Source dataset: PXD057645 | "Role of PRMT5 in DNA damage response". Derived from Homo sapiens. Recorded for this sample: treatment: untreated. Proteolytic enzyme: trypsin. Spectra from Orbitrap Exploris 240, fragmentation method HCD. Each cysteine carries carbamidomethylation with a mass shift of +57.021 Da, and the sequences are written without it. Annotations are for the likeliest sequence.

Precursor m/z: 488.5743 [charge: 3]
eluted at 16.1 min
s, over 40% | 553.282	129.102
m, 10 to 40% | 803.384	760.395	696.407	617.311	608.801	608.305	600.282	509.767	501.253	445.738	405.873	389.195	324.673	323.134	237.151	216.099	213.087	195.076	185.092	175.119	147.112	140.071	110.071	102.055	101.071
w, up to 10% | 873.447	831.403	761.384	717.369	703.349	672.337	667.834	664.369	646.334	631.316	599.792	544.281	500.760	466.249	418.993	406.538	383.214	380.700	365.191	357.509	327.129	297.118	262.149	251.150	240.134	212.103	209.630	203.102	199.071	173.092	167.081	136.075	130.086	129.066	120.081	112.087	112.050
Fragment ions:
mz,ion
175.119,y1
262.149,y2
209.630,y3 2+
324.673,y5 2+
389.195,y6 2+
445.738,y7 2+
509.767,y8 2+
553.282,y9 2+
617.311,y10 2+
667.834,y11 2+
631.316,y5-NH3
873.447,y7-NH3
500.760,y8-H2O 2+
501.253,y8-NH3 2+
544.281,y9-H2O 2+
608.305,y10-H2O 2+
608.801,y10-NH3 2+
213.087,b2-H2O
102.055,a1
203.102,a2
216.099,int QS
101.071,imm(Q)
112.087,imm(R-NH3)
Hits: {"ETQSQLETERSR": 0.99}
Elemental formula: C57H98N20O25; Calculated mass: 1462.7012 Da; Explained intensity: 48%; Protein's organism: Homo sapiens; Measured neutral mass: 1462.701 Da; Residues whose order the peaks leave open: T8-E9